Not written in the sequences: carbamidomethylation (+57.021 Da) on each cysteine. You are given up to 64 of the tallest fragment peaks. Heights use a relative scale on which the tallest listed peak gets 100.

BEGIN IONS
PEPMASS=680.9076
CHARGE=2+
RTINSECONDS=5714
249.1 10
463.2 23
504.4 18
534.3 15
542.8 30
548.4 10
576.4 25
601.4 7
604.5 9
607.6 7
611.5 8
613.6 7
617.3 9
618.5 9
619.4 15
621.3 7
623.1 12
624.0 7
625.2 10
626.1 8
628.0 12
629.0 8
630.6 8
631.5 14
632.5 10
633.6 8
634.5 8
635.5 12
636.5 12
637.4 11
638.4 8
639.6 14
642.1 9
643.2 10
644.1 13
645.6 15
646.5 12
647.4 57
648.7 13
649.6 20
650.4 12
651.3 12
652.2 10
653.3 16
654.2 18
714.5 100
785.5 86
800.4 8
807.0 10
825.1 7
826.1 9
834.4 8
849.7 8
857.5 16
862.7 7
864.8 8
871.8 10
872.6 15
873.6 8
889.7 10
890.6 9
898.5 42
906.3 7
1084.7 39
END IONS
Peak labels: 249.1: a2 | 463.2: b3 | 504.4: y4 | 548.4: a4 | 576.4: b4 | 617.3: y5 | 619.4: a5 | 647.4: b5 | 714.5: y6 | 785.5: y7 | 857.5: b7 | 898.5: y8 | 1084.7: y9
Top candidate: YIWIAPIPFLK
Confidence: 99%
PTMs: none
Chemical formula: C72H105N13O13
Monoisotopic mass: 1359.7955 Da
Explained intensity: 45%
Precursor neutral mass: 1359.801 Da
Cleavage: one end was not made by the enzyme
Residues the ladder does not order: Y1-I2, P8-K11

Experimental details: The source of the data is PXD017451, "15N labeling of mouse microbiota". The study follows the in vivo turnover of gut microbiota proteins in mice by feeding a 15N-labelled diet and collecting stool over 10 time points. Heavy-labelled samples were mixed 1:1 with an unlabelled day 0 reference and analysed by metaproteomics with protein stable isotope probing. Stool protein extracted with SDS/urea buffer; day 0 light sample spiked 1:1 into each 15N-labelled sample; in-solution trypsin digestion; LC-MS/MS on LTQ Orbitrap Elite. The sample: organism: Mus musculus gut microbiota; material: stool; treatment: 15N-labelled diet; mixture: labelled sample plus unlabelled day 0 reference. Proteolysis: trypsin. Spectra were acquired by CID fragmentation; the instrument was LTQ Orbitrap Elite. MS2 resolution: low (0.5 m/z tolerance).